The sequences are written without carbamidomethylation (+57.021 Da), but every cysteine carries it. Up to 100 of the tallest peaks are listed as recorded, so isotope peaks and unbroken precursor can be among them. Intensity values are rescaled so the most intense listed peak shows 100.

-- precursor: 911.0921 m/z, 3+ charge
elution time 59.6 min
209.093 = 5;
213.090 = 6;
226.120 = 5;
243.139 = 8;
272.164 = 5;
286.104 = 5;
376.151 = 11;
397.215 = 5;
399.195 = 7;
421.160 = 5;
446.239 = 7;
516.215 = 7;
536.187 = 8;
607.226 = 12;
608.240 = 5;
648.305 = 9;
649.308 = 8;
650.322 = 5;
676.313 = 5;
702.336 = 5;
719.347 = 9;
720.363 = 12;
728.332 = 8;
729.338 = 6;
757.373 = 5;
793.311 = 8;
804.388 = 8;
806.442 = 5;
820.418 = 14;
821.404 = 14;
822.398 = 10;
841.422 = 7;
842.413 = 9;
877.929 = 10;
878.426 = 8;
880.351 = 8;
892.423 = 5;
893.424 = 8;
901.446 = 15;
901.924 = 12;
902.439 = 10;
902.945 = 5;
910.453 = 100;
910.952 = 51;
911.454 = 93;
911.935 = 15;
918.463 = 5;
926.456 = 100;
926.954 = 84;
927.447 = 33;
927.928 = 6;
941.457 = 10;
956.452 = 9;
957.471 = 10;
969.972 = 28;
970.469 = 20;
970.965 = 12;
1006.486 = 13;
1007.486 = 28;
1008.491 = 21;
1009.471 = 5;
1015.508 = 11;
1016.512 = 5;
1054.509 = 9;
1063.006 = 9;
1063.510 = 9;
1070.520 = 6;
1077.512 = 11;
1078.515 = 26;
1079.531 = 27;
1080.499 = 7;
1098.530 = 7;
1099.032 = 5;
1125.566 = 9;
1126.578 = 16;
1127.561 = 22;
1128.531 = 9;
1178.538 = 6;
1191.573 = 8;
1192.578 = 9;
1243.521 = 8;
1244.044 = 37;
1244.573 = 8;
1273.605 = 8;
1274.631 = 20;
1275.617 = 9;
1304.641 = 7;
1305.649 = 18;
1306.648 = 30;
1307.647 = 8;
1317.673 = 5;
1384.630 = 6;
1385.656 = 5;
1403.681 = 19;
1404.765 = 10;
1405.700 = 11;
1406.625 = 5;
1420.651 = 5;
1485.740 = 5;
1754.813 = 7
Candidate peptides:
* DPYCAWSPPTATCVALHQTESPSR: 99%
Modified residues: only the fixed ones
Calculated mass: 2730.2166 Da
Precursor mass error: +13.8 ppm
Precursor neutral mass: 2730.254 Da
Interpreted peaks: 213.090: b2; 376.151: b3; 446.239: y4; 536.187: b4; 607.226: b5; 676.313: y6; 793.311: b6; 804.388: y7; 877.929: y16 2+; 878.426: y16 2+ iso1; 926.456: y17 2+; 926.954: y17 2+ iso1; 927.447: y17 2+ iso2; 941.457: y8; 969.972: y18 2+; 970.469: y18 2+ iso1; 970.965: y18 2+ iso2; 1054.509: y9; 1063.006: y19 2+; 1063.510: y19 2+ iso1; 1098.530: y20 2+; 1099.032: y20 2+ iso1; 1125.566: y10; 1178.538: y21 2+; 1485.740: y13

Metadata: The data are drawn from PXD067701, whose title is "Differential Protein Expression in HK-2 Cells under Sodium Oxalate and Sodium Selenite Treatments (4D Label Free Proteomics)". The sample was taken from Homo sapiens. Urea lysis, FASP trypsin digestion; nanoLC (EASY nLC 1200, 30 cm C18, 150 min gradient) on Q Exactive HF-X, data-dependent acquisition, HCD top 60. Conditions of this sample: strain: HK-2; material: cells; treatment: sodium oxalate. Enzyme used for proteolysis: trypsin. Spectra were acquired by HCD fragmentation.